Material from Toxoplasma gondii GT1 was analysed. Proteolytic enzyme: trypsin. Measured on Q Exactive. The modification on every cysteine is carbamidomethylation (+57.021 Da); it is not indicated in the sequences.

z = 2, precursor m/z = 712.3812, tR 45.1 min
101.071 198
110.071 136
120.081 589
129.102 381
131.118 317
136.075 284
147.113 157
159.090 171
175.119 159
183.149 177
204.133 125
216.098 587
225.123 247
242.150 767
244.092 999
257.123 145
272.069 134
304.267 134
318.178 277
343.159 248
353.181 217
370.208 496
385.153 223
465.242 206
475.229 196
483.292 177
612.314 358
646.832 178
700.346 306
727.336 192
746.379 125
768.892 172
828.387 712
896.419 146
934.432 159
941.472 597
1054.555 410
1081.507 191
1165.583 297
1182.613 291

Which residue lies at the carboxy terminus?
The residue is lysine (K).

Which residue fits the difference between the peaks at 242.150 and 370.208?
Gap: 128.058 | Match: glutamine (Q) | Residue mass: 128.059

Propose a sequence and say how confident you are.
- IQQLITDFFNGK: 99%

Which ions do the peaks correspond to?
ion	m/z
imm. Q	101.071
imm. F	120.081
y_1-H2O	129.102
y_1	147.113
y_2	204.133
b_2-NH3	225.123
b_2	242.150
int. QQ	257.123
y_3	318.178
b_3-NH3	353.181
b_3	370.208
y_4	465.242
b_4	483.292
y_5	612.314
y_11-H2O++	646.832
y_6	727.336
y_7	828.387
y_8	941.472
y_9	1054.555
y_10-NH3	1165.583
y_10	1182.613

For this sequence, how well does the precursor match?
Error in ppm: -2.0 (calculated m/z 712.3826).

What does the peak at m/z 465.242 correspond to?
m/z 465.242 represents y_4, namely the last 4 residues (FNGK), charge 1+.

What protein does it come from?
Heat shock protein HSP70 (TGGT1_273760, A0A125YP12), residues 348 to 359.

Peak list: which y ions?
y1, y2, y3, y4, y5, y6, y7, y8, y9 and y10.